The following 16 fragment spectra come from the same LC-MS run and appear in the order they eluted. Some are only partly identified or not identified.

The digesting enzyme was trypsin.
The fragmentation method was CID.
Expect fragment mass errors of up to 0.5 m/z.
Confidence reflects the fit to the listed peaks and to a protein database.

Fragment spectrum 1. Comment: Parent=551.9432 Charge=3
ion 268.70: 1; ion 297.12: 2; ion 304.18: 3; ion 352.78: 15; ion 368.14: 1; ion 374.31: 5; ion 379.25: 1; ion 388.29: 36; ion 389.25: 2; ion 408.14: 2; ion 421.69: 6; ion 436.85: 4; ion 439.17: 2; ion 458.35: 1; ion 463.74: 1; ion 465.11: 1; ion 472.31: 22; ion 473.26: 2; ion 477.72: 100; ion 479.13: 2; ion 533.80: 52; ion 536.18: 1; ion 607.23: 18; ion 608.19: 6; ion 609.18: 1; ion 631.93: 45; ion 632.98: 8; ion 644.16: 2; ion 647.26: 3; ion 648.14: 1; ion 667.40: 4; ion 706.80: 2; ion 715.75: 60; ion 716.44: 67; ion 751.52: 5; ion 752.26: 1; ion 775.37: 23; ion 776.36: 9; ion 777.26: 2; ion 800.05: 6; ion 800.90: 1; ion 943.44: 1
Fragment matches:
- y4, 472.31
- b7^2, 352.78
- b8, 775.37
- b8^2, 388.29
- b9^2, 436.85
- b10, 943.44
- y4 M+1, 473.26
- b8 M+1, 776.36
Sequences that fit:
1. M[+15.9949]SETAPAAPAAPAPVEK (good, 90%)
Molecular formula: C71H116N18O25S

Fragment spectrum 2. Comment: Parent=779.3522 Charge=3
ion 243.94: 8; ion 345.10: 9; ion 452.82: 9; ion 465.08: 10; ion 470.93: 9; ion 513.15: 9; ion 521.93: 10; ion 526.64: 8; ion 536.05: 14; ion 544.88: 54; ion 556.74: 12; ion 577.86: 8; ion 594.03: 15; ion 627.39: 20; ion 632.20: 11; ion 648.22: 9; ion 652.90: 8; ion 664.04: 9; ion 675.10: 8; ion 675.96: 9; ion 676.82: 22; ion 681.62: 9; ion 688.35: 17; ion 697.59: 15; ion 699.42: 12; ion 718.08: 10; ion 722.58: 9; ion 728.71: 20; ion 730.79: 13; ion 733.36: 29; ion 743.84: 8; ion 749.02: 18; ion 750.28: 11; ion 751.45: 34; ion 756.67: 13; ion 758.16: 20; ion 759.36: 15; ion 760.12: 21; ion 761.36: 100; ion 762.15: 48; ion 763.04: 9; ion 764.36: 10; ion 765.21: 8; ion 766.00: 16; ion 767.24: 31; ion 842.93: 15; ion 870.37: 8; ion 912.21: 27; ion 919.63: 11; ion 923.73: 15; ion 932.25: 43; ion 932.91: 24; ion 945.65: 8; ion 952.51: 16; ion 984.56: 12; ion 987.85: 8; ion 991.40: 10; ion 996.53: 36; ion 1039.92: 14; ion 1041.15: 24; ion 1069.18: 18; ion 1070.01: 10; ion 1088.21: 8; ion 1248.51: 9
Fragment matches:
- y6, 688.35
- y8^2, 452.82
- y9, 991.40
- y10^2, 544.88
- y17^2, 932.25
- y18^2, 996.53
- y19^2, 1039.92
- b4, 345.10
- b12, 1248.51
- b15^2, 767.24
- y2-18, 243.94
Sequences that fit:
1. AEGSQC[+57.0215]SSENVVPSTDKPNSSR (good, 90%)
Molecular formula: C91H150N30O40S

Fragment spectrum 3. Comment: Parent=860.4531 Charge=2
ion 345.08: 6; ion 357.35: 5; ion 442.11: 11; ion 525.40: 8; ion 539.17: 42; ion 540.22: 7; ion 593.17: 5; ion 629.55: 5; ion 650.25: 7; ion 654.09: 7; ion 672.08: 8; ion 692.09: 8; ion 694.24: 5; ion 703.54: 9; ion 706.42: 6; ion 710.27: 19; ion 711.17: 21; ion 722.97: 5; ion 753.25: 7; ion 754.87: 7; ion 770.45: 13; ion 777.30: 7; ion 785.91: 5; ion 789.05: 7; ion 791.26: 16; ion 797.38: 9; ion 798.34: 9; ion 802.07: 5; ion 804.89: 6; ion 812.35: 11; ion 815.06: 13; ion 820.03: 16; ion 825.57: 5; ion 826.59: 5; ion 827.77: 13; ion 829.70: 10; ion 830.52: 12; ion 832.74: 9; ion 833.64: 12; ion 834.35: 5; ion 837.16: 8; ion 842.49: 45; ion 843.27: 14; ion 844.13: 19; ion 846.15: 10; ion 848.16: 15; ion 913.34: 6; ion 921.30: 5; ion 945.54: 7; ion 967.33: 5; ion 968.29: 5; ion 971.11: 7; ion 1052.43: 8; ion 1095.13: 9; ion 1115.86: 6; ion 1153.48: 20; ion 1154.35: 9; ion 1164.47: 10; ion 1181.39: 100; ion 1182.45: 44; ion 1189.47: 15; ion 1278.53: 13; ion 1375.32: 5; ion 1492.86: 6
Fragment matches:
- y3, 345.08
- y4, 442.11
- y5, 539.17
- y7, 797.38
- y9, 967.33
- b6, 654.09
- b7, 753.25
- b10, 1052.43
- b11, 1181.39
- b12, 1278.53
- y6-18, 650.25
- b11-17, 1164.47
- a11, 1153.48
- y5 M+1, 540.22
- b11 M+1, 1182.45
Sequences that fit:
1. RAPAEEVGIEEPPPTK (firm, 99%)
Molecular formula: C75H122N20O26

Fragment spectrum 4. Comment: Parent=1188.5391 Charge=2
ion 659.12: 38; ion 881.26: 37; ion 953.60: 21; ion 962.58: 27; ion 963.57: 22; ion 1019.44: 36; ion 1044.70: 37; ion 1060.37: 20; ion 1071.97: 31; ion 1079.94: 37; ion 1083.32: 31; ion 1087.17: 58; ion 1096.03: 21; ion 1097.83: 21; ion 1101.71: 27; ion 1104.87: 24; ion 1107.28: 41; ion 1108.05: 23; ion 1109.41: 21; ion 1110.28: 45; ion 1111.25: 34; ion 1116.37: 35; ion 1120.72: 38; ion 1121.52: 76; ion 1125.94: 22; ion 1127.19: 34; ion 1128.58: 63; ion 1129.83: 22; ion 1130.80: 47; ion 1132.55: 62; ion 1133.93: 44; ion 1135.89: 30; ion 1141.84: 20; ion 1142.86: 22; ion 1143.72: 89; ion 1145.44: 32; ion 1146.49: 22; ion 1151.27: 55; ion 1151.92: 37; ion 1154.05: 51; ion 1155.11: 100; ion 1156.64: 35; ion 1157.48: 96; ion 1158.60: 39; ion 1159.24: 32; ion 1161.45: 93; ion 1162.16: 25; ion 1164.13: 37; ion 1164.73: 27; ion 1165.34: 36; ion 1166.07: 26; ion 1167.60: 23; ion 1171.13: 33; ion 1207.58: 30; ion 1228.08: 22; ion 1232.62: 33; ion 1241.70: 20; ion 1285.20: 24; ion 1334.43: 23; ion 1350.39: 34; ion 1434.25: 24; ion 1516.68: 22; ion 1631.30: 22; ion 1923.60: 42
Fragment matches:
- y6, 659.12
- y10, 1019.44
- y11, 1120.72
- y12, 1207.58
- y19, 1923.60
- y22^2, 1130.80
- y19-18^2, 953.60
- y19^2 or y9, 962.58
Sequences that fit:
1. DSHISPVSDAC[+57.0215]STGTTTPQASEK (good, 90%)
Molecular formula: C95H154N28O41S

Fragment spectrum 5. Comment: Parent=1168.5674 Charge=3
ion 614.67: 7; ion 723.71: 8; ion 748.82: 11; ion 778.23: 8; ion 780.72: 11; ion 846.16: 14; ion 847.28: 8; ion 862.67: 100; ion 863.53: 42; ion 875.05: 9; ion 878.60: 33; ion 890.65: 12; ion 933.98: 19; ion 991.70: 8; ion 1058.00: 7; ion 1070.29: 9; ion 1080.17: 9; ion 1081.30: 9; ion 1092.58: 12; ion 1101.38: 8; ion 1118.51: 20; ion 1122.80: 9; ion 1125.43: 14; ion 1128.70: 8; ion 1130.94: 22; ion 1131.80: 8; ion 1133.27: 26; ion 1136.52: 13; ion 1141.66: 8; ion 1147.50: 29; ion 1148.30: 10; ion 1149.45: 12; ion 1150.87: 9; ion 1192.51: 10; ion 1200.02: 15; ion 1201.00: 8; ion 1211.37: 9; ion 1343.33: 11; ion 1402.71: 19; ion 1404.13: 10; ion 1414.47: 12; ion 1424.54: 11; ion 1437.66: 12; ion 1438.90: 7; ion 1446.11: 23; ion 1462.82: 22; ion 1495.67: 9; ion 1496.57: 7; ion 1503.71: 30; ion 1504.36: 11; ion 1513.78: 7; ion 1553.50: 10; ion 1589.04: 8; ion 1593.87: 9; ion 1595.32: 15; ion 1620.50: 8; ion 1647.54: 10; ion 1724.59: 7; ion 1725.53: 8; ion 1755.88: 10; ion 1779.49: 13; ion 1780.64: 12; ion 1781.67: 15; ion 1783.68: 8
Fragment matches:
- y12^2, 614.67
- y17, 1755.88
- y17^2, 878.60
- y21^2, 1092.58
- y22^2, 1136.52
- y23^2, 1200.02
- y26^2, 1402.71
- y27^2, 1446.11
- y28^2, 1503.71
- y29^2, 1553.50
- y31^2, 1647.54
- b16^2, 875.05
Sequences that fit:
1. IPSTVDSNYQQSSVNQPVNAM[+15.9949]SSQAANARPTPK (good, 90%)
Molecular formula: C145H235N45O54S

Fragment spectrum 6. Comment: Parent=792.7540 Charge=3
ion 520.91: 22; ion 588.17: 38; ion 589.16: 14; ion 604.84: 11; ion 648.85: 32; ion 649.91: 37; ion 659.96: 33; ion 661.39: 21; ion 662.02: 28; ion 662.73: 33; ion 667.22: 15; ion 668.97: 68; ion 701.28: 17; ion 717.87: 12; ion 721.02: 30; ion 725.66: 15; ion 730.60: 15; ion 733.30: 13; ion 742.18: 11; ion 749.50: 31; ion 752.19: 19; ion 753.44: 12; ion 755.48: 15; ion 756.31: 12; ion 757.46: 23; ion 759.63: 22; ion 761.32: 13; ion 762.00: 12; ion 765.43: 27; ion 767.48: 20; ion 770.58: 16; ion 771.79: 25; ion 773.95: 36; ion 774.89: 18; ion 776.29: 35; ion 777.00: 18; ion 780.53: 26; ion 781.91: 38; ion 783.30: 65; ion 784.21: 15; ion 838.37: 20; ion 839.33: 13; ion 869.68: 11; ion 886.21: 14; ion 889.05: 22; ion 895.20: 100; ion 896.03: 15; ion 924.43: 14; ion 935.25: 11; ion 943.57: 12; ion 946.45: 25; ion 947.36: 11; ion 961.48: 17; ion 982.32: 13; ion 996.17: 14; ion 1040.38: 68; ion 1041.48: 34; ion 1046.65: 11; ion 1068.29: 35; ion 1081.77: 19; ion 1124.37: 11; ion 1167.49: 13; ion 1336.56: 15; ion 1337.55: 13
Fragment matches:
- y5, 588.17
- y6, 701.28
- y9, 1040.38
- y9^2, 520.91
- y22^2, 1124.37
- b8, 780.53
- b14, 1336.56
- b14^2, 668.97
- b16^2, 773.95
- b18^2, 895.20
- b14-18^2, 659.96
- b17^2 or y16-18^2, 838.37
- b19^2 or y8, 943.57
- y5 M+1, 589.16
- y9 M+1, 1041.48
- b14 M+1, 1337.55
Sequences that fit:
1. KTPATPSPEGVTAVPLEIPPC[+57.0215]SK (good, 90%)
Molecular formula: C105H174N26O34S

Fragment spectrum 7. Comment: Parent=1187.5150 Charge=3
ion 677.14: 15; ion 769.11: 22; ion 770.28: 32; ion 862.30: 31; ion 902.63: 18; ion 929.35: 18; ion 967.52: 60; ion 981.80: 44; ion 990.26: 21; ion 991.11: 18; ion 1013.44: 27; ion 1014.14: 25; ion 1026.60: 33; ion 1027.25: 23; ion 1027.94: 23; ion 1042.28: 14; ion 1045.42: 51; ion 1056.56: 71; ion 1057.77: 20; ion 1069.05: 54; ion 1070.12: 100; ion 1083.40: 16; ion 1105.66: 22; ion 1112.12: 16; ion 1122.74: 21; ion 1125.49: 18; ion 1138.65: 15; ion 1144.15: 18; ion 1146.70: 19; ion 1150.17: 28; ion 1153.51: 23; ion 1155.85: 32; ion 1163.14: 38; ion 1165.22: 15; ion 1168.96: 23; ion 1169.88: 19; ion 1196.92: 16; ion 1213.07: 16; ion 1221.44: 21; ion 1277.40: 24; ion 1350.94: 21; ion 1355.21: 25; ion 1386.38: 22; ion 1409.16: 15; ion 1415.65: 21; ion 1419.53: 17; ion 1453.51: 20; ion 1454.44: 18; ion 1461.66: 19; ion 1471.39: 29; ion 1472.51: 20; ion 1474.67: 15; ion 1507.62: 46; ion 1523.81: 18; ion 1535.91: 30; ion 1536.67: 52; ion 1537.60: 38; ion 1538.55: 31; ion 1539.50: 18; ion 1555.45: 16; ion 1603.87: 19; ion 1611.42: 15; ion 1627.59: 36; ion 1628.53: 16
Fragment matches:
- y6, 677.14
- y8, 862.30
- y10, 1153.51
- y18^2, 967.52
- y20^2, 1045.42
- y22^2, 1155.85
- y23^2, 1213.07
- y27^2, 1419.53
- y29^2, 1555.45
- b13, 1471.39
- b15, 1627.59
- b17^2, 929.35
- b21^2, 1125.49
- b28^2, 1535.91
- y9 or b9-18, 990.26
- b13-18 or y28-18^2, 1453.51
- b13 M+1, 1472.51
- b15 M+1, 1628.53
Sequences that fit:
1. YEGTWSNGLQDGYGVETYGDGGTYQGQWAGGMR (good, 90%)
Molecular formula: C155H214N42O54S

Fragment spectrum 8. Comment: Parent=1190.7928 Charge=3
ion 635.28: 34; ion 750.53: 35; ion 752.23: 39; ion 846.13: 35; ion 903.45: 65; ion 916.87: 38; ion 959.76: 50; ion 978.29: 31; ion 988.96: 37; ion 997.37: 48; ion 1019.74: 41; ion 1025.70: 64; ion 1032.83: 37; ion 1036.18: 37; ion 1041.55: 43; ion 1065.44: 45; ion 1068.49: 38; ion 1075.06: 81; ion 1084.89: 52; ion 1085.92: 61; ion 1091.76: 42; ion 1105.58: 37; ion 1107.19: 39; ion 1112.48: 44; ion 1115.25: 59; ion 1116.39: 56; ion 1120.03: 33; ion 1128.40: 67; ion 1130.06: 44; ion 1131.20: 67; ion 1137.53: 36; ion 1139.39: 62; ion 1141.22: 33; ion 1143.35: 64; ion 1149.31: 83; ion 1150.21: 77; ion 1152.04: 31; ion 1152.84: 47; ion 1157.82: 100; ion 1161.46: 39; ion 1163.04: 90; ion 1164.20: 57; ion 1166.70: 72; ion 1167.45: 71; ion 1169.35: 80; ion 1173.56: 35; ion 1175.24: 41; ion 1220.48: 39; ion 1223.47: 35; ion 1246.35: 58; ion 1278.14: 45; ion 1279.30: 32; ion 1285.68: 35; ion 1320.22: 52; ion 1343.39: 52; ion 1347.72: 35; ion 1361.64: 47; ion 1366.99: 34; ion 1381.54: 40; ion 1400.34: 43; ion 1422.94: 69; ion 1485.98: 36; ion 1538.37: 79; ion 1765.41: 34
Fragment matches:
- y6, 635.28
- y10, 1115.25
- y11, 1246.35
- y15^2, 846.13
- y16^2, 903.45
- y17^2, 959.76
- y19^2, 1075.06
- y20^2, 1139.39
- y23^2, 1343.39
- y24^2, 1400.34
- b14, 1765.41
- b19^2, 1163.04
Sequences that fit:
1. LYSEDYDEDYEDDLDSGNWMDSYDSTSNAR (good, 90%)
Molecular formula: C149H204N36O65S

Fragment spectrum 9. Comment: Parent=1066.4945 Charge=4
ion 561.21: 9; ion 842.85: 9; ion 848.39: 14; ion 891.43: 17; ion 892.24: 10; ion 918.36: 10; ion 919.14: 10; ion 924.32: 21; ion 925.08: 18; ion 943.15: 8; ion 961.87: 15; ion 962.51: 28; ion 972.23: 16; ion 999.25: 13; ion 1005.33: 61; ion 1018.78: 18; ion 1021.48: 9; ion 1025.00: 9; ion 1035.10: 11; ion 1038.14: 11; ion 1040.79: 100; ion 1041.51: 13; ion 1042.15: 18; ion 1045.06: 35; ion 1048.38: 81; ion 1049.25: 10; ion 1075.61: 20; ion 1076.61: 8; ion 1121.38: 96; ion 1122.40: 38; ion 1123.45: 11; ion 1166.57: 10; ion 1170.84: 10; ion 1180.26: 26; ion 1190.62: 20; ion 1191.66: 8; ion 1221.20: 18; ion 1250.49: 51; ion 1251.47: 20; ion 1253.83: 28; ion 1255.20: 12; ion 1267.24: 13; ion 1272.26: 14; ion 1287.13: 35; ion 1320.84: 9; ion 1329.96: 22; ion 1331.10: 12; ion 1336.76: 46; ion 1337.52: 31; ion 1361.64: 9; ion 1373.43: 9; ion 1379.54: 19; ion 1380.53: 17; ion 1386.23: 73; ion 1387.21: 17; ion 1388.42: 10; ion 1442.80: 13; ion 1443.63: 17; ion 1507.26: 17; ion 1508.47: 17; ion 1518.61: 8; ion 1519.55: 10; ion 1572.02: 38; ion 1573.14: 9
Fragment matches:
- y9, 1121.38
- y9^2, 561.21
- y10, 1250.49
- y11, 1379.54
- b15^2, 919.14
- b17^2, 1018.78
- b18^2, 1075.61
- b20^2, 1190.62
- b21^2, 1272.26
- b22^2, 1336.76
- b23^2, 1386.23
- b24^2, 1442.80
- b25^2, 1507.26
- b25^3, 1005.33
- b26^2, 1572.02
- b32^3, 1287.13
- y11-18, 1361.64
- a9, 1021.48
- b26^3 or y17-18^2, 1048.38
- y9 M+1, 1122.40
- y10 M+1, 1251.47
- y11 M+1, 1380.53
Sequences that fit:
1. VSVSVYREEERDEEEAEITEYEVLEEPEEYVVEEK (firm, 99%)
Molecular formula: C184H280N42O74

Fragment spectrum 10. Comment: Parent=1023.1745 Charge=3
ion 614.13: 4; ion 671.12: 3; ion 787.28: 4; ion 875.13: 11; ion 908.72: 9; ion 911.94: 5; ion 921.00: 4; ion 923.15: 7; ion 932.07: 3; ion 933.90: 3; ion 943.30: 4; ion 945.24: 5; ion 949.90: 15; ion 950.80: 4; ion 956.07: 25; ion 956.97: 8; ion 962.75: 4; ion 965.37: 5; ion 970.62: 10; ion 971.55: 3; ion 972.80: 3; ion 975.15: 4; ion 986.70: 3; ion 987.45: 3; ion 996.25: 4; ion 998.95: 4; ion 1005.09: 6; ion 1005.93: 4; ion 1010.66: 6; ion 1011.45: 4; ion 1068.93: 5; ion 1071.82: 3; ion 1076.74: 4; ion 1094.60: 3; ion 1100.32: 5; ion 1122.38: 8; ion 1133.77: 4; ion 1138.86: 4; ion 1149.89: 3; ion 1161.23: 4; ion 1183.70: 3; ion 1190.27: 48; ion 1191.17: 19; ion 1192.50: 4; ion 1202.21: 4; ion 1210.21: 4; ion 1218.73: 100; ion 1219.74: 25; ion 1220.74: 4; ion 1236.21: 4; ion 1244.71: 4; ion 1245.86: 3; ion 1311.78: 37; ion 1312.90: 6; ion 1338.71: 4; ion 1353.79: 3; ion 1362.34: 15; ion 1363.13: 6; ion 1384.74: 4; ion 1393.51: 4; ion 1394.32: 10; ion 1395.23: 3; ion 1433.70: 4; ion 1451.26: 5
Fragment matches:
- y16^2, 956.07
- y21^2, 1190.27
- y22^2, 1218.73
- y23^2, 1311.78
- y23^3, 875.13
- y24^2, 1362.34
- y24^3, 908.72
- y25^3, 970.62
Sequences that fit:
1. ASWTWGPEGQGAILLVNC[+57.0215]DRDTPWLPK (good, 90%)
Molecular formula: C139H207N37O40S

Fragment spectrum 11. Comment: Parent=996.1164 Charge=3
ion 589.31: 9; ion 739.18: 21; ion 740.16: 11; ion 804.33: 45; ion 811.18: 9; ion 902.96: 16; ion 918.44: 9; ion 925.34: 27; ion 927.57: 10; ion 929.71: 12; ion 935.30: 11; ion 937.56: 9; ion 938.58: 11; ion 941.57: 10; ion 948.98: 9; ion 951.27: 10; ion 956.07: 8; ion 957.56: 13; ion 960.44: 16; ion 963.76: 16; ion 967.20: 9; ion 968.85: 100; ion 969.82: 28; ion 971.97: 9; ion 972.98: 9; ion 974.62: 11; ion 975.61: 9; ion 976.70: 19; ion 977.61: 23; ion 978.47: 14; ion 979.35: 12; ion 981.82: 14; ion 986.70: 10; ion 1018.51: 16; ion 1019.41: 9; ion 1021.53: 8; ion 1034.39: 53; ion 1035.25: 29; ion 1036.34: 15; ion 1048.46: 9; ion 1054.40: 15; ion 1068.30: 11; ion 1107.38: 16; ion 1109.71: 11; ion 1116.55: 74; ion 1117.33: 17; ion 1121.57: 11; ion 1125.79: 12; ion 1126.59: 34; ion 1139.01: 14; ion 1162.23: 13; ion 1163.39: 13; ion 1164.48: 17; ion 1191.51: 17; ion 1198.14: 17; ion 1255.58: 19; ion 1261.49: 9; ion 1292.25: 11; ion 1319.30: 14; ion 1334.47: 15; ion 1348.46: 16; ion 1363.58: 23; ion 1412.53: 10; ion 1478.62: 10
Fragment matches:
- b8, 804.33
- b11, 1163.39
- y11-18, 1191.51
- a10, 1034.39
Sequences that fit:
1. DLGSVQGFEETNKSERTESLEGDDESK (tentative, 60%)
2. C[+57.0215]FTGYTGQRC[+57.0215]EHLTLTSYAVDSYEK (speculative, 10%)
The fragments do not clearly separate these candidates.

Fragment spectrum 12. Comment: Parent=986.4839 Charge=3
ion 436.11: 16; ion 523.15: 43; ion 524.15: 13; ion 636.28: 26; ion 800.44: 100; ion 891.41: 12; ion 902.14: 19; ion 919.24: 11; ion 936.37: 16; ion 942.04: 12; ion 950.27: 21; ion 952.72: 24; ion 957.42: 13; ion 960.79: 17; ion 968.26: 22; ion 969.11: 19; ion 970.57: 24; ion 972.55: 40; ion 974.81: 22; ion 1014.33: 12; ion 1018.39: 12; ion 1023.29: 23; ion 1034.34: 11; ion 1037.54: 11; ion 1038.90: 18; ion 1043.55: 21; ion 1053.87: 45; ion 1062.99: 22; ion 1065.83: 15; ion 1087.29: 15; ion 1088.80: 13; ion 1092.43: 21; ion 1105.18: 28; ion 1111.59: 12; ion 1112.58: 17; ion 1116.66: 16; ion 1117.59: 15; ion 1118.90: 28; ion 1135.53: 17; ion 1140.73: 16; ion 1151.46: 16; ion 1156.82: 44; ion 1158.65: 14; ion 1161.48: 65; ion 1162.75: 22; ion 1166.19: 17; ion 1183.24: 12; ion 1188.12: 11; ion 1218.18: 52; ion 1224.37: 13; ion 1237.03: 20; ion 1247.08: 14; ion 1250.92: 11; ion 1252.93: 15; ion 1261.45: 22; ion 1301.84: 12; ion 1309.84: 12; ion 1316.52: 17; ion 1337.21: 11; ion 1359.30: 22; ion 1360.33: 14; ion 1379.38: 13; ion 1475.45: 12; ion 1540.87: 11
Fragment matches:
- y3, 436.11
- y4, 523.15
- y5, 636.28
- y8, 891.41
- y16^2, 936.37
- y19^2, 1116.66
- y21^2, 1237.03
- b8, 972.55
- b16^2, 968.26
- b19^2, 1105.18
- b20^2, 1161.48
- b21^2, 1218.18
- b22^2, 1261.45
- y4 M+1, 524.15
Sequences that fit:
1. IQENIQVFDFQLSEEDMAAILSFNR (good, 90%)
Molecular formula: C131H201N33O43S

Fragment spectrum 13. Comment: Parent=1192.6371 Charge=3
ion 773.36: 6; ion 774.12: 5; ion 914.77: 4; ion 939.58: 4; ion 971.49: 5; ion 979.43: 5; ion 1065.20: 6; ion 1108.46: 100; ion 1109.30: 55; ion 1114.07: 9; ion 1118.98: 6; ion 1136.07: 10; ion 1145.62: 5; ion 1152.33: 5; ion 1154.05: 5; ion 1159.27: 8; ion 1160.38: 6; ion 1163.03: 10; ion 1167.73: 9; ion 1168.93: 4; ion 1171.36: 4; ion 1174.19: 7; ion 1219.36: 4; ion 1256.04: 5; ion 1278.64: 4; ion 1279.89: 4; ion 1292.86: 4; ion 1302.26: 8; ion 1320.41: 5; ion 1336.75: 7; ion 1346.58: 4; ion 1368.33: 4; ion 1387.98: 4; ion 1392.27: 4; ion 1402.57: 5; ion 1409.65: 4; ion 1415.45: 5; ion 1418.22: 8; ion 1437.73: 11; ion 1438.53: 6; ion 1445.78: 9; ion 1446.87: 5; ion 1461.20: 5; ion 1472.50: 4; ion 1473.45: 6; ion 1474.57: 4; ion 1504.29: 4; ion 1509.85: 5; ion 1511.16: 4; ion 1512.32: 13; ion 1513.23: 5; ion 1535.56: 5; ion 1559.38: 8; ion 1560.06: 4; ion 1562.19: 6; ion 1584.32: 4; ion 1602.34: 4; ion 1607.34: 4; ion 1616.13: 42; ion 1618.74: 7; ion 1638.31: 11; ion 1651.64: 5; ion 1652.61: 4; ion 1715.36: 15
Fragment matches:
- y7, 773.36
- y26^2, 1512.32
- b17^2, 939.58
- b25^2, 1445.78
- b26^2, 1509.85
- b27^2, 1559.38
- b28^2, 1616.13
- b30^2, 1715.36
Sequences that fit:
1. NILLVPIAFTSDHIETLYELDIEYSQVLAQK (good, 90%)
Molecular formula: C165H259N37O51

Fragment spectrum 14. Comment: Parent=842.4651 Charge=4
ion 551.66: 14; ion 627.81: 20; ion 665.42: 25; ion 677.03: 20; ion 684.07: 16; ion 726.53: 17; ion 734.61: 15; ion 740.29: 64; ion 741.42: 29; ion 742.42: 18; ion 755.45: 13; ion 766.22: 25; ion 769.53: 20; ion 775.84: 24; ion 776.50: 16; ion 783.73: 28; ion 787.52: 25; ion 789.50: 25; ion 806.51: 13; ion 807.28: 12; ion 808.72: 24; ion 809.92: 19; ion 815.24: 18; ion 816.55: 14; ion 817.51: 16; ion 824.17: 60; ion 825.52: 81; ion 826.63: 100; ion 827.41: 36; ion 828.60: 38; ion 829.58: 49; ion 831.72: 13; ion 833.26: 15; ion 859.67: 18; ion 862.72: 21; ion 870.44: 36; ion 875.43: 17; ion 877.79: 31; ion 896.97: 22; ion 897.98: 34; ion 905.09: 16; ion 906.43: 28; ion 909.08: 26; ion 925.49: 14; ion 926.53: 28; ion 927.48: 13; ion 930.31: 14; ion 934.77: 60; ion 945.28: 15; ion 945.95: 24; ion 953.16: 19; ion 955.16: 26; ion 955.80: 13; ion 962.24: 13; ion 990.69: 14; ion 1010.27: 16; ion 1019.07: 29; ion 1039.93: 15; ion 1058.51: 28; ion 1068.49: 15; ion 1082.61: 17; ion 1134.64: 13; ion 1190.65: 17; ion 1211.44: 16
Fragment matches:
- y15^2, 826.63
- y17^2, 926.53
- y18^2, 955.16
- y19^2, 1019.07
- y22^2, 1190.65
- b18^2, 909.08
- b11-18, 1082.61
Sequences that fit:
1. VSTLDSASILLMVQGTVTAIIPSAHAEIPLYR (good, 90%)
Molecular formula: C151H252N38O46S

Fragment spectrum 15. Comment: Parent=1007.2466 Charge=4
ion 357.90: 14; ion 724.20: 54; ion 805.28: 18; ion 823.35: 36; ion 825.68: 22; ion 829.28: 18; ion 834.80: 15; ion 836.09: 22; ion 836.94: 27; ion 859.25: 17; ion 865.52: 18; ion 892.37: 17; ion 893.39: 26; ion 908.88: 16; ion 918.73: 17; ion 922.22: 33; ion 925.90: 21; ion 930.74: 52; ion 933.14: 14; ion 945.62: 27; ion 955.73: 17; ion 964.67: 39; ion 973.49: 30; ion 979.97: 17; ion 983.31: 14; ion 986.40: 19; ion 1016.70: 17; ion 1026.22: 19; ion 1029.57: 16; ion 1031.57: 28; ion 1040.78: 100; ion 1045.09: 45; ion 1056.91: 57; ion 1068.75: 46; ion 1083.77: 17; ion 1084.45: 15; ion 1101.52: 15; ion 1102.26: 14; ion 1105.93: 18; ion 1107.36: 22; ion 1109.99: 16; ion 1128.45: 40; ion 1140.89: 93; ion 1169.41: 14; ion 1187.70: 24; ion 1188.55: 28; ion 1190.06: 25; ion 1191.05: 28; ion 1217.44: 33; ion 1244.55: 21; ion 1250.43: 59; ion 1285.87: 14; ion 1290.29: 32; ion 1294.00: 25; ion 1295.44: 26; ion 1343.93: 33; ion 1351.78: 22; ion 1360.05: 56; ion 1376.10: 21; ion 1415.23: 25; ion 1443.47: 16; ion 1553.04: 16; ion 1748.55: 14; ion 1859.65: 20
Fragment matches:
- y6, 724.20
- y7, 823.35
- y8, 922.22
- y16^2, 925.90
- y17^2, 983.31
- y18^2, 1040.78
- y19^2, 1083.77
- y20^2, 1140.89
- y21^2, 1190.06
- y23^2, 1290.29
- y28^3, 1045.09
- y31^3, 1169.41
- b7, 893.39
- b16, 1859.65
- b21^2, 1188.55
- b23^2, 1295.44
- b24^2, 1360.05
- b27^2, 1553.04
- y7-18, 805.28
Sequences that fit:
1. EEDFMQLSPQELISVISNDSLNVEKEEVVFEAVMK (good, 90%)
Molecular formula: C176H281N41O62S2

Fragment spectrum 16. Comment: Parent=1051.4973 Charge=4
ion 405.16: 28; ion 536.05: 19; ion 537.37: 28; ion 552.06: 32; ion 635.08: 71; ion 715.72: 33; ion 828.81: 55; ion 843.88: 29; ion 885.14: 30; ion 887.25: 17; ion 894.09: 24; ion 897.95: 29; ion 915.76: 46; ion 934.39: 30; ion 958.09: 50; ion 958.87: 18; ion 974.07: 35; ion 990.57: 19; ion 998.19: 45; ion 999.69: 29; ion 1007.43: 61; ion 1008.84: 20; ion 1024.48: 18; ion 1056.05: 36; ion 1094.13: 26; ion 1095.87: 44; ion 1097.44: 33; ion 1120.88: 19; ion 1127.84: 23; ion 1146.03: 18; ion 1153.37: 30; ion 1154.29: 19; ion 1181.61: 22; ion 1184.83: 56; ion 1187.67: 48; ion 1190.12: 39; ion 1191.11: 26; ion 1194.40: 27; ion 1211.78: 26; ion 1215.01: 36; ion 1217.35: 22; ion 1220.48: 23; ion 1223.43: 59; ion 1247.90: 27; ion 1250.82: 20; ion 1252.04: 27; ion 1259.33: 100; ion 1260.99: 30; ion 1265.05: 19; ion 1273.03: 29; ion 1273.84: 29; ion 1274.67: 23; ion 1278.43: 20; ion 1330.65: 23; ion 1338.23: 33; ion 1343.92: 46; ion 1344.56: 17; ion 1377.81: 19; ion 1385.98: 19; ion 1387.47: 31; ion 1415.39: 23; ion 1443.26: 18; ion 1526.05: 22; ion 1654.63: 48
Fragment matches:
- y3, 405.16
- y4, 536.05
- y5, 635.08
- y8, 1024.48
- y9, 1153.37
- y14^2, 843.88
- y19^2, 1095.87
- y23^2, 1330.65
- y24^2, 1387.47
- b13^2, 715.72
- b15^2, 828.81
- b17^2, 958.09
- b18^2, 1007.43
- b23^2, 1259.33
- b25^2, 1338.23
- b28^2, 1526.05
- b30^2, 1654.63
- y22-18^2, 1265.05
- b19-18^2, 1056.05
- b27-18^2, 1443.26
- y9 M+1, 1154.29
Sequences that fit:
1. M[+15.9949]LGQTPTKEELDAIIEEVDEDGSGTIDFEEFLVMMVR (good, 90%)
Molecular formula: C181H288N42O66S3